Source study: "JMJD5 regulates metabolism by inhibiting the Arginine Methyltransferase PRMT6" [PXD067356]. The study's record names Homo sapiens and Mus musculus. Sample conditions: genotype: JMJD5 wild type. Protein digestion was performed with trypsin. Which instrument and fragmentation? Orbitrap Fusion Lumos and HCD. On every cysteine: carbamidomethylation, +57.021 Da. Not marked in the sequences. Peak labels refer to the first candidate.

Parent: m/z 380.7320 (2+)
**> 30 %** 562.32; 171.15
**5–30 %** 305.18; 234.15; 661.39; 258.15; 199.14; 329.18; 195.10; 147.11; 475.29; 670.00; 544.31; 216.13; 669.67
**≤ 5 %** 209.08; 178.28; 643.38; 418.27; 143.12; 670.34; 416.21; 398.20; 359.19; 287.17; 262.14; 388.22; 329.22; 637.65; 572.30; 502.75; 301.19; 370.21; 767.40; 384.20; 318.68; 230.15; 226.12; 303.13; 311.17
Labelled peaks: y_1+ = 147.11 | y_2+ = 234.15 | y_3+ = 305.18 | y_4+ = 418.27 | y_5+ = 475.29 | y_6+ = 562.32 | y_7+ = 661.39 | b_2+ = 199.14 | y_2-H2O+ = 216.13 | y_3-H2O+ = 287.17 | y_6-H2O+ = 544.31 | y_7-H2O+ = 643.38 | a_2+ = 171.15 | int. SGI = 258.15 | int. SGIA = 329.18
Likeliest peptide: VVSGIASK [0.99]
Mods: none
Calculated monoisotopic mass: 759.4491 Da
Precursor mass error: +0.5 ppm
Intensity explained: 81%
Cleavages seen: 7 of 7
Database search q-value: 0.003
Protein: Disks large-associated protein 5 (DLGAP5, Q15398)
Protein positions: 554-561
Organism: Homo sapiens